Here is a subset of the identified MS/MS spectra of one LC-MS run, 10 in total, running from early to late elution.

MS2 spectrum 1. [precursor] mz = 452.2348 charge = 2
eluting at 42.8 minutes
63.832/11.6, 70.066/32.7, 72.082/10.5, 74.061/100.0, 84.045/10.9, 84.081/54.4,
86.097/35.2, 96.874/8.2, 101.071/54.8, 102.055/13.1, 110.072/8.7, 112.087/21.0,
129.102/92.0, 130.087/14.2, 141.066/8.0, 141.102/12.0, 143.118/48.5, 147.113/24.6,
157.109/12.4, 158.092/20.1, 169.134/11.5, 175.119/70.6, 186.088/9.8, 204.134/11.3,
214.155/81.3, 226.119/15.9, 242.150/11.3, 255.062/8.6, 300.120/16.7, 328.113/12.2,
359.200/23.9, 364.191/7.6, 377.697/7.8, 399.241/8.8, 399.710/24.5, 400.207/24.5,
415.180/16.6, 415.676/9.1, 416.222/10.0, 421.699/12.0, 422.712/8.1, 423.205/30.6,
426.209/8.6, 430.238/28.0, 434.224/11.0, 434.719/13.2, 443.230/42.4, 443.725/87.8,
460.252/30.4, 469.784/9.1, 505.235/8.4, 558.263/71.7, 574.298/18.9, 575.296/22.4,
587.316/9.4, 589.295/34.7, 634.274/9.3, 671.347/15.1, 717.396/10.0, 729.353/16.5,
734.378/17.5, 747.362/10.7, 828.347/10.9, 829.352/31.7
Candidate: RIEGSGER, probability 0.98
Modifications: none
Theoretical neutral mass: 902.4570 Da
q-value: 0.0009
Observed mass: 902.455 Da
Ions assigned:
ion	m/z
imm(E-H2O)	84.045
imm(L/I)	86.097
imm(E)	102.055
imm(R-NH3)	112.087
y1-H2O	157.109
y1-NH3	158.092
y1	175.119
b3	399.241
precursor-H2O++	443.230
precursor-NH3++	443.725
y5	505.235
y6	634.274
b7	729.353
y7	747.362

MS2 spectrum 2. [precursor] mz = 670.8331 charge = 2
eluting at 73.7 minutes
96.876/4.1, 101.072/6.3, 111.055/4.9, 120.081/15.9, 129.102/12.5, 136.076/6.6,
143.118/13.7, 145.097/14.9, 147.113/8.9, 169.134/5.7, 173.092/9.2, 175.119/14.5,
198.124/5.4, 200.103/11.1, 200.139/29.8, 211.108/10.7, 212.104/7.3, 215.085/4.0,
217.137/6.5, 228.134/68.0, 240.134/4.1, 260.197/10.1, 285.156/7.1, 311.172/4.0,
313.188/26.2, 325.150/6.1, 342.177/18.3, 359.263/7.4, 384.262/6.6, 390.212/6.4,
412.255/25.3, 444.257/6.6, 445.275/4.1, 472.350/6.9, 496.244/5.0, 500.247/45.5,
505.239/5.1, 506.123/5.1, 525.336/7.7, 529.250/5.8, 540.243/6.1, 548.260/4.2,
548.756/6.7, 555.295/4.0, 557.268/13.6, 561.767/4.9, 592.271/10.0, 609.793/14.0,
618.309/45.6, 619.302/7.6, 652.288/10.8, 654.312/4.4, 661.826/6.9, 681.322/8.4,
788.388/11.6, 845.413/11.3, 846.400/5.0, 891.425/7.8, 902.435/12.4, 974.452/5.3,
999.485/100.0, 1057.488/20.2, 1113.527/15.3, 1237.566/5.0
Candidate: NLNPGGPVSDTNR, probability 0.99
Modifications: none
Theoretical neutral mass: 1339.6480 Da
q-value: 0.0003
Observed mass: 1339.652 Da
Ions assigned:
ion	m/z
y1	175.119
a2	200.139
b2-NH3	211.108
NP internal	212.104
b2	228.134
GGPV internal	311.172
b3-NH3	325.150
b3	342.177
y3	390.212
y10++	500.247
y4	505.239
y11-H2O++	548.260
y11-NH3++	548.756
y11++	557.268
y5	592.271
precursor-H2O++	661.826
y7	788.388
y8	845.413
y9	902.435
y10	999.485
y11	1113.527

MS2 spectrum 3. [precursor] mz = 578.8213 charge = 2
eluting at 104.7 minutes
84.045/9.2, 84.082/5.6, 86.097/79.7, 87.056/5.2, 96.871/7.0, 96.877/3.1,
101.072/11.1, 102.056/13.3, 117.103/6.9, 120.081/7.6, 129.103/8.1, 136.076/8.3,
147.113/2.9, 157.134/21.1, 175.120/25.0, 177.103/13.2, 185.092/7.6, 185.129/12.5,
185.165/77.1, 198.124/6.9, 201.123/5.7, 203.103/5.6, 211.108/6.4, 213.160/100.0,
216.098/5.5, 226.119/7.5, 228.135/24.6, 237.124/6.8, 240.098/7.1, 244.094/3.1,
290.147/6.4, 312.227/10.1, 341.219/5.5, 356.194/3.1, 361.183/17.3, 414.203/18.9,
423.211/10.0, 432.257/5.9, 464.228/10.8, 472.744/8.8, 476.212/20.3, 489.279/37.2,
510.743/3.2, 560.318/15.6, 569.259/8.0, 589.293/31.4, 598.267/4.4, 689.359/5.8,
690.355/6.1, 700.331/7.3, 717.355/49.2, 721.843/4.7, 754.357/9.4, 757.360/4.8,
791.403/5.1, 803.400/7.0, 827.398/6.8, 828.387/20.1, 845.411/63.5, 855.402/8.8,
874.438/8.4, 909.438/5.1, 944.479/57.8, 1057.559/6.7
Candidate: VLVQQLDADR, probability 0.99
Modifications: none
Theoretical neutral mass: 1155.6248 Da
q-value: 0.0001
Observed mass: 1155.628 Da
Ions assigned:
ion	m/z
imm(Q-NH3)	84.045
imm(L/I)	86.097
imm(Q)	101.072
y1	175.120
a2	185.165
b2	213.160
VQ internal	228.135
y2	290.147
b3	312.227
LVQ internal	341.219
VQQ internal	356.194
y3	361.183
y7-H2O++	414.203
y7++	423.211
y8-NH3++	464.228
y8++	472.744
y4	476.212
y5	589.293
y6-NH3	700.331
y6	717.355
y7-H2O	827.398
y7-NH3	828.387
y7	845.411
y8	944.479
y9	1057.559

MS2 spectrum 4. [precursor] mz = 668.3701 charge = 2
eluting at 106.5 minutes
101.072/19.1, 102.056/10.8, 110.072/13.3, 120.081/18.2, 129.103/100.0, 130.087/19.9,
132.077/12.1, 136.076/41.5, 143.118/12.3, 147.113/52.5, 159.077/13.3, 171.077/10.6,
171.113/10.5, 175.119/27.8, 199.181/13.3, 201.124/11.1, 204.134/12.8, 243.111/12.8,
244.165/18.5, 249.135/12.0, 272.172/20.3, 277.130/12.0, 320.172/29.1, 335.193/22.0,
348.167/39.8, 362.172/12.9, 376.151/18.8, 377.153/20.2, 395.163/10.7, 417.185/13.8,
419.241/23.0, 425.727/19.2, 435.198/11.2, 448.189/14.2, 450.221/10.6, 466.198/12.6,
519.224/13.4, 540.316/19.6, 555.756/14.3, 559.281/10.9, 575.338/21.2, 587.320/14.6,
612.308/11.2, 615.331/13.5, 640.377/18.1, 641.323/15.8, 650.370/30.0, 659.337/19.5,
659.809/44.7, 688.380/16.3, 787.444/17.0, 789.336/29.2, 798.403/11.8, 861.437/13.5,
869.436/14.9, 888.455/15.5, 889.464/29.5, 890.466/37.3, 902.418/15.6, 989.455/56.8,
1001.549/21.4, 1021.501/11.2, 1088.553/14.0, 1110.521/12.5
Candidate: ADRFVVVVDSTK, probability 0.99
Modifications: none
Theoretical neutral mass: 1334.7194 Da
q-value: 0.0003
Observed mass: 1334.726 Da
Ions assigned:
ion	m/z
imm(F)	120.081
y1-H2O	129.103
y1-NH3	130.087
y1	147.113
a2	159.077
y3	335.193
y4	450.221
y10++	575.338
b6	688.380
b7	787.444
b9	1001.549

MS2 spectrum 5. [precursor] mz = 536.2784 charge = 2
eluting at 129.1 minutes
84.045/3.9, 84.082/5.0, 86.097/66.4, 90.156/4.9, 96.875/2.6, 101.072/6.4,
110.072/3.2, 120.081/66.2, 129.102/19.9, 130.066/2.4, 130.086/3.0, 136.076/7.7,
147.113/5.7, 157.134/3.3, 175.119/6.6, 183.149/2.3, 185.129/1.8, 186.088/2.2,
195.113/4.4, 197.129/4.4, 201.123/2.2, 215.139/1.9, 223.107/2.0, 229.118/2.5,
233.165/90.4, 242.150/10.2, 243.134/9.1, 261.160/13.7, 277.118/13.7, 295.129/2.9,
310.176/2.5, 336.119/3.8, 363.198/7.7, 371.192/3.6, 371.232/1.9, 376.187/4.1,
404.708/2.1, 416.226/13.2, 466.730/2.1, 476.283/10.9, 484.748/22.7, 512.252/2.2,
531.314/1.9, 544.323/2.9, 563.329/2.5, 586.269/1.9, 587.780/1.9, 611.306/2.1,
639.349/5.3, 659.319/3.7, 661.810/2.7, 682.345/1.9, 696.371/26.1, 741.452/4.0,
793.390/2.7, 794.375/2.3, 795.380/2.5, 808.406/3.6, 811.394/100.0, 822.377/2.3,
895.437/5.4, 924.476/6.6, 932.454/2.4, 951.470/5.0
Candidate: FIDGYLSTR, probability 0.99
Modifications: none
Theoretical neutral mass: 1070.5397 Da
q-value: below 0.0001
Observed mass: 1070.542 Da
Ions assigned:
ion	m/z
imm(L/I)	86.097
imm(F)	120.081
imm(Y)	136.076
y1	175.119
LS internal	201.123
ID internal	229.118
a2	233.165
b2	261.160
DGY internal	336.119
y3	363.198
b3	376.187
y4	476.283
y5	639.349
y6	696.371
y7-H2O	793.390
y7-NH3	794.375
y7	811.394
y8	924.476

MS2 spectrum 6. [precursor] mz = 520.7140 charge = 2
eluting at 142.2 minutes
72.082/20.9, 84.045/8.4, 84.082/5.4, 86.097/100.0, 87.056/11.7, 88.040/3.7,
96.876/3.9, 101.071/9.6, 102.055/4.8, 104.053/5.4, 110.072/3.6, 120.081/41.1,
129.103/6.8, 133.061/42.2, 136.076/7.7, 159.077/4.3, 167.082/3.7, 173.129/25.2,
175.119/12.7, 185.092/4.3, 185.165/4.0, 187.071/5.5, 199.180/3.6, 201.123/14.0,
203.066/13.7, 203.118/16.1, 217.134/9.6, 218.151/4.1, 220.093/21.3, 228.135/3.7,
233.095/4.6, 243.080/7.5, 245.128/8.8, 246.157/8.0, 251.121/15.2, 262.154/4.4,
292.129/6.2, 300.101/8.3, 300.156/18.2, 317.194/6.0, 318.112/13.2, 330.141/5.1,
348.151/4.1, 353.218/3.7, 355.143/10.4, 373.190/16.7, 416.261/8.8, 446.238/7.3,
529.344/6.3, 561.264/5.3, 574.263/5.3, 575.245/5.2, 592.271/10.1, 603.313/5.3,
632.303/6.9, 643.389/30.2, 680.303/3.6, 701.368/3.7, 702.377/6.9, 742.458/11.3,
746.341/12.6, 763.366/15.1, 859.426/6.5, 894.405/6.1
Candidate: EMGMPFQSN, probability 0.99
Modifications: none
Theoretical neutral mass: 1039.4103 Da
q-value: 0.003
Observed mass: 1039.413 Da
Ions assigned:
ion	m/z
imm(E-H2O)	84.045
imm(N)	87.056
imm(Q)	101.071
a1	102.055
imm(M)	104.053
imm(F)	120.081
y1	133.061
y2-NH3	203.066
y2	220.093
a2	233.095
b2-H2O	243.080
b3-H2O	300.101
b3	318.112
y3-H2O	330.141
y3	348.151
PFQ internal	373.190
y5-H2O	574.263
y5-NH3	575.245
y5	592.271
Likely co-fragmented peptide: ADLVNLVAAR/2 at m/z 521.31, with y1 175.119, b2 187.071, y2 246.157, b3 300.156, y3 317.194, y4 416.261, y5 529.344, y6 643.389, y7 742.458

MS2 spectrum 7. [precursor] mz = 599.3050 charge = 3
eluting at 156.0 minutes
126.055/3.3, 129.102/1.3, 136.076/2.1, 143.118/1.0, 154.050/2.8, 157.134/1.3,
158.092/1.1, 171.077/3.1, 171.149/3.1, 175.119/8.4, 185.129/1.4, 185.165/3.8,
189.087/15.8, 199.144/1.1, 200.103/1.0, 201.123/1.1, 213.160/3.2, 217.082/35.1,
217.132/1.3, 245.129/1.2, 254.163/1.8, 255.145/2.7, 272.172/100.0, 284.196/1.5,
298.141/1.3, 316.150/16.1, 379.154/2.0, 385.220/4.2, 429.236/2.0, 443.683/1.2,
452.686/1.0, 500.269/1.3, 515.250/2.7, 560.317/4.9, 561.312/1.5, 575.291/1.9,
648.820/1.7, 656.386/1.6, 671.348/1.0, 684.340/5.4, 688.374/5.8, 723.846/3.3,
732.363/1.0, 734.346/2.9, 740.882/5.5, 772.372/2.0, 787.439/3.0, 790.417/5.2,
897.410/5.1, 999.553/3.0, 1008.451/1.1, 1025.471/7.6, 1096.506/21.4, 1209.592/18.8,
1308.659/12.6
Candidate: SEVLAQYYADLRDPR, probability 0.99
Modifications: none
Theoretical neutral mass: 1794.8901 Da
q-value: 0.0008
Observed mass: 1794.893 Da
Ions assigned:
ion	m/z
imm(Y)	136.076
LA-CO internal	157.134
y1-NH3	158.092
y1	175.119
LA internal	185.129
VL-CO internal	185.165
a2	189.087
AQ internal	200.103
VL internal	213.160
b2	217.082
y2-H2O	254.163
y2-NH3	255.145
y2	272.172
VLA internal	284.196
b3-H2O	298.141
b3	316.150
DLR internal	385.220
b4	429.236
b5	500.269
y10++	648.820
y5	656.386
y11++	684.340
y12-NH3++	732.363
y12++	740.882
y13++	790.417

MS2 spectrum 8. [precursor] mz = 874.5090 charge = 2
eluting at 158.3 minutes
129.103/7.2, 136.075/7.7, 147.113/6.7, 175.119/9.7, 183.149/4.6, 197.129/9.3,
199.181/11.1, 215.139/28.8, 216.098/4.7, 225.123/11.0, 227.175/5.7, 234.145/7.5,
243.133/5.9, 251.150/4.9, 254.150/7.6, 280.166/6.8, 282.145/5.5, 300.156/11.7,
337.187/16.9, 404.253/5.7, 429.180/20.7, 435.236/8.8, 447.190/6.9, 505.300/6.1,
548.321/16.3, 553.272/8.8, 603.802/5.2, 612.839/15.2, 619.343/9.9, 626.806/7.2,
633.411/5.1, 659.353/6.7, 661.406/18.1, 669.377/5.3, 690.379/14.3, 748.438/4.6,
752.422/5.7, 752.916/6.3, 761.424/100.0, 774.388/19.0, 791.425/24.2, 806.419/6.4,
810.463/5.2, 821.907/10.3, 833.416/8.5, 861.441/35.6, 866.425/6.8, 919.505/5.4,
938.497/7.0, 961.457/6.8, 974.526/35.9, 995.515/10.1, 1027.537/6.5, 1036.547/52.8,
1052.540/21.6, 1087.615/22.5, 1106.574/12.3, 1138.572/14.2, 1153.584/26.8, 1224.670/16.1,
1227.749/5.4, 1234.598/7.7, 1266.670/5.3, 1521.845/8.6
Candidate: LIPSLHLLSPTTATQR, probability 0.90
Modifications: none
Theoretical neutral mass: 1746.9992 Da
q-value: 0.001
Observed mass: 1747.003 Da
Ions assigned:
ion	m/z
y1	175.119
a2	199.181
b2	227.175
PTT-H2O internal	282.145
PTT internal	300.156
PSLH internal	435.236
PSLHL internal	548.321
y11++	612.839
a6	633.411
y6-H2O	659.353
b6	661.406
y12++	669.377
y14-H2O++	752.422
y14-NH3++	752.916
y14++	761.424
y8	861.441
y9	974.526
y10	1087.615
y11	1224.670
y14	1521.845

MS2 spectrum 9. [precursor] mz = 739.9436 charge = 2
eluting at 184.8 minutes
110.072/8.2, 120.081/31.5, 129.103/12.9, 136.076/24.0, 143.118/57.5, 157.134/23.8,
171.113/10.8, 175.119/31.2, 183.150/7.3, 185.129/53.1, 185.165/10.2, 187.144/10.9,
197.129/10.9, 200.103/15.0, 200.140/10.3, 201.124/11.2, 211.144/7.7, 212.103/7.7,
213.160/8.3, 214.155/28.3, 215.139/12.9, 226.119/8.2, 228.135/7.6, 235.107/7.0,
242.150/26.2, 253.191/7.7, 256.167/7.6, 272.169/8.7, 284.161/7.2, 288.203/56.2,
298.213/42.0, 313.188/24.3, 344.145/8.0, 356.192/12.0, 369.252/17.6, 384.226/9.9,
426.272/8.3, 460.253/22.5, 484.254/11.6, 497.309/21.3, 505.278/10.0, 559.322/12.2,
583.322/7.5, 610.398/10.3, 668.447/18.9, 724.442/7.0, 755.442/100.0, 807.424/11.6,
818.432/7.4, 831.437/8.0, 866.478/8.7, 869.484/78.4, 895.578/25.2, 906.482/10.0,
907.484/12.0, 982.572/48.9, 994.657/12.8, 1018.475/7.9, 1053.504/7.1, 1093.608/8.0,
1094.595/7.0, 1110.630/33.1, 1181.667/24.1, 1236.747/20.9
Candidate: LALAQLNPVVGDLR, probability 0.90
Modifications: none
Theoretical neutral mass: 1477.8617 Da
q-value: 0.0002
Observed mass: 1477.873 Da
Ions assigned:
ion	m/z
a2	157.134
y1	175.119
b2	185.129
PV internal	197.129
AQ internal	200.103
LN-CO internal	200.140
NP internal	212.103
QL-CO internal	214.155
LN internal	228.135
QL internal	242.150
ALA internal	256.167
y2	288.203
b3	298.213
LAQ internal	313.188
QLN internal	356.192
b4	369.252
ALAQ internal	384.226
LAQL internal	426.272
y4	460.253
b5	497.309
y5	559.322
b6	610.398
b7	724.442
y7	755.442
y8	869.484
y9	982.572
y10-NH3	1093.608
y10	1110.630
y11	1181.667

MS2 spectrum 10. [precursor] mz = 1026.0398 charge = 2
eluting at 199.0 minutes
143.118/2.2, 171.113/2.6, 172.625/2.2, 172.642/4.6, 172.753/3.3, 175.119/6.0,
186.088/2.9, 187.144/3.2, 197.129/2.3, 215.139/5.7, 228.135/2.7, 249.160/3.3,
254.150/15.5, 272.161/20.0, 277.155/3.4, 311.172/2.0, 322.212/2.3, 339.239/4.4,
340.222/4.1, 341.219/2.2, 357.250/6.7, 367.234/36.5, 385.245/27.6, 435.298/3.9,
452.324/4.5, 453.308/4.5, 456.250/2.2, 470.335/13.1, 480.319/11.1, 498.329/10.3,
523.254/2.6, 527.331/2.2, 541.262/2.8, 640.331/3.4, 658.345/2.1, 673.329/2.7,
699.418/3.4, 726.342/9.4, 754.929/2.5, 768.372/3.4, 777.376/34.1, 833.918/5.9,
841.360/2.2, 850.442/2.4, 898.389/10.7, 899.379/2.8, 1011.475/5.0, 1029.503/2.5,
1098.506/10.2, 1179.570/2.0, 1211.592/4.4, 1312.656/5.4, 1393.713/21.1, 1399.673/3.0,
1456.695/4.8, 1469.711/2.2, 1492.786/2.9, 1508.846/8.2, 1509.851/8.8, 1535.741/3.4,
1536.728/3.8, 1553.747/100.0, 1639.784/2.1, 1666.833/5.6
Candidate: GLTLLPGSTLSLGDSTSFER, probability 0.99
Modifications: none
Theoretical neutral mass: 2050.0582 Da
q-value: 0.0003
Observed mass: 2050.065 Da
Ions assigned:
ion	m/z
a2	143.118
b2	171.113
y1	175.119
LT-CO internal	187.144
LT-H2O internal	197.129
LT internal	215.139
b3-H2O	254.150
b3	272.161
a4	357.250
b4-H2O	367.234
b4	385.245
a5	470.335
b5-H2O	480.319
b5	498.329
y6	726.342
y15-H2O++	768.372
y15++	777.376
y16++	833.918
y8	898.389
y9	1011.475
y10	1098.506
y11	1211.592
y13	1399.673
y14	1456.695
y15-H2O	1535.741
y15-NH3	1536.728
y15	1553.747
y16	1666.833

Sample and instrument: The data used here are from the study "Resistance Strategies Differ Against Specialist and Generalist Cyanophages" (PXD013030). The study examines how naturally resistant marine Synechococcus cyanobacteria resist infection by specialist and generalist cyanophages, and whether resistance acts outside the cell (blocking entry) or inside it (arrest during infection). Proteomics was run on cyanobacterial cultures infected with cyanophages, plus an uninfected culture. Recorded for this sample: organism: Synechococcus; treatment: cyanophage infection. Protein digestion was performed with trypsin. Mass spectrometer: Q Exactive. Fragmentation method: HCD.